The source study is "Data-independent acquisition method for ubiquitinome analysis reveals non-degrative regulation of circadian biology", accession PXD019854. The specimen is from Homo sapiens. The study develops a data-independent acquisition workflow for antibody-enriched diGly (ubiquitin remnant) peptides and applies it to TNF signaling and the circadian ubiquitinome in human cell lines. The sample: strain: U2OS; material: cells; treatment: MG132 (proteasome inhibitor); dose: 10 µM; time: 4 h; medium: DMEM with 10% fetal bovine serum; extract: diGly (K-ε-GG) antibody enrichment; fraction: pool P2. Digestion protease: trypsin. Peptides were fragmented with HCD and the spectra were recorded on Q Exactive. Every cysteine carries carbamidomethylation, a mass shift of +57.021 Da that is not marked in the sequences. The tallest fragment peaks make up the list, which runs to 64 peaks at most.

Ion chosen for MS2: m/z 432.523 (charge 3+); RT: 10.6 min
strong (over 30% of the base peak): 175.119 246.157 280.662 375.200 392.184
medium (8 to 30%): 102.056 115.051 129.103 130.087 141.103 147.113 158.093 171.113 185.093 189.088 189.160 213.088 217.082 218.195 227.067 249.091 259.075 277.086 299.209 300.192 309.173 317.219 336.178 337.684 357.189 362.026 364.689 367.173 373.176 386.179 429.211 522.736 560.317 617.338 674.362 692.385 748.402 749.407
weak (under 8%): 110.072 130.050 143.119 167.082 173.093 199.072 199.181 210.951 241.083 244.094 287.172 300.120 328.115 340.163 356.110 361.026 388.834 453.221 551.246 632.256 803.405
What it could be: {"M(ox)ESEEGK(gg)EAR": "very strong, 99%"}
Molecular formula: C49H82N16O23S
Share of listed intensity explained: 40%
Protein match: Protein PML (PML, P29590)
Protein positions: 491-500
Neutral mass: 1294.547 Da
What each peak is: 102.056 Imm-E, 158.093 y1-17, 175.119 y1, 213.088 b2-64, 246.157 y2, 249.091 a2, 259.075 b2-18, 277.086 b2, 300.120 b3-64, 309.173 y4^2, 337.684 y5^2, 357.189 y3-18, 375.200 y3, 429.211 internal EGK(gg), 617.338 y4, 674.362 y5, 803.405 y6